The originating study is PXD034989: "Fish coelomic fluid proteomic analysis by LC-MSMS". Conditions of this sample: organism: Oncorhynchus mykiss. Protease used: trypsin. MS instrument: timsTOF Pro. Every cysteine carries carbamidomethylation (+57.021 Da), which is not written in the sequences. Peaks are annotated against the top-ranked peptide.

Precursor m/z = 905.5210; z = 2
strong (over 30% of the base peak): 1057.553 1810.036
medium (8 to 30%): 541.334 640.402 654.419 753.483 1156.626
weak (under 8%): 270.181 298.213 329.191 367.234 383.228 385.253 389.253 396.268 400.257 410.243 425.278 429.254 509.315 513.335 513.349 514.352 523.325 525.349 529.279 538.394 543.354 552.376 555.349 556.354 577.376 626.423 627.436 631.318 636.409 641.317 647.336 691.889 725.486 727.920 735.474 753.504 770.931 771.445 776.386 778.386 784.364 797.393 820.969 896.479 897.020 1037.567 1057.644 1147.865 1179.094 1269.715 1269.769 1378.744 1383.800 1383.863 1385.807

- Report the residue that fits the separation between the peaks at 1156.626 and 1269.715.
  They sit 113.089 apart, and that matches leucine or isoleucine (L/I) (residue mass 113.084).

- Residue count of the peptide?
  The peptide is 17 residues long.

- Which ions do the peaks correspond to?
  389.25 (y3 +KNK) | 647.34 (y5 +EE) | 776.39 (y6 +E) | 1057.55 (y9 +PAL) | 529.28 (y9^2) | 1156.63 (y10 +V) | 1269.72 (y11 +I) | 691.89 (y12^2 +L) | 770.93 (y14^2 +SA) | 270.18 (b3 +GIV) | 541.33 (b6 +SAL) | 654.42 (b7 +I) | 753.48 (b8 +V) | 410.24 (b5-18) | 523.33 (b6-18) | 636.41 (b7-18) | 735.47 (b8-18) | 626.42 (a7) | 897.02 (p-17^2) | 1810.04 (p) | 298.21 (internal ALI)

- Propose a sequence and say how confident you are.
    GIVSALIVPALEEEKNK - confident, 99%

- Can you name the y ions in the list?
  y3, y5, y6, y9, y10, y11, y12 and y14.

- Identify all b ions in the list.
  b3, b6, b7 and b8.

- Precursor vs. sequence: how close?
  Taking 905.5197 as the calculated m/z, the error equals +1.5 ppm.